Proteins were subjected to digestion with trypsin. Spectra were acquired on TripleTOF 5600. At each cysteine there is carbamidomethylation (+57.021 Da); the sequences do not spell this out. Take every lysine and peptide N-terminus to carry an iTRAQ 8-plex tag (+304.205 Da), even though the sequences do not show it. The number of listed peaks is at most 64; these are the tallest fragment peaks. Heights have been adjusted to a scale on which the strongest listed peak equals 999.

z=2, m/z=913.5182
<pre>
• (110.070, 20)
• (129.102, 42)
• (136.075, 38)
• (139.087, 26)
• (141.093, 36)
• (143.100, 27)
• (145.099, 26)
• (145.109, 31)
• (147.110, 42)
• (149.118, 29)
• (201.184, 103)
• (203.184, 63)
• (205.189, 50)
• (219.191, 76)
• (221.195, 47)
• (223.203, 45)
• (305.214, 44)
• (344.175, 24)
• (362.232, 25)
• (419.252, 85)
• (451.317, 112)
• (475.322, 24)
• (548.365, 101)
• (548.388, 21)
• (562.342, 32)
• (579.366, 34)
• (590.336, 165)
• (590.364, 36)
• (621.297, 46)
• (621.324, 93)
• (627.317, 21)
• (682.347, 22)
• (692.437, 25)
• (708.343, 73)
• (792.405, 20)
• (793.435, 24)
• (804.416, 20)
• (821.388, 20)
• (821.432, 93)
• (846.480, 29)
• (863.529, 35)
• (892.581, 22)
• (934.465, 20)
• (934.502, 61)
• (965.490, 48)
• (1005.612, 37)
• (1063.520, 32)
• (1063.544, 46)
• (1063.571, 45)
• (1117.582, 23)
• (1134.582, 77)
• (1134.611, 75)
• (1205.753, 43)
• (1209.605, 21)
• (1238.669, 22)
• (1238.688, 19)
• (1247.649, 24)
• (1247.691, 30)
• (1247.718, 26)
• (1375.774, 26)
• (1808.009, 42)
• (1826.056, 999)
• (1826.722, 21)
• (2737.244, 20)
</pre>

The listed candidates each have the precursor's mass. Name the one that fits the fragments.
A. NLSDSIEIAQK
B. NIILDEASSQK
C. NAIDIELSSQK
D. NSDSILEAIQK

Candidate D: NSDSILEAIQK. b and y ions that find a matching peak: 8 for A, 4 for B, 4 for C and 12 for D.

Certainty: 0.90
Matched peaks: 419.252 is b_1, 451.317 is y_1, 562.342 is y_2-NH3, 579.366 is y_2, 621.324 is b_3, 708.343 is b_4, 793.435 is a_5, 804.416 is b_5-NH3, 821.432 is b_5, 934.502 is b_6, 1005.612 is y_6, 1063.544 is b_7, 1117.582 is b_8-NH3, 1134.582 is b_8, 1205.753 is y_8, 1247.691 is b_9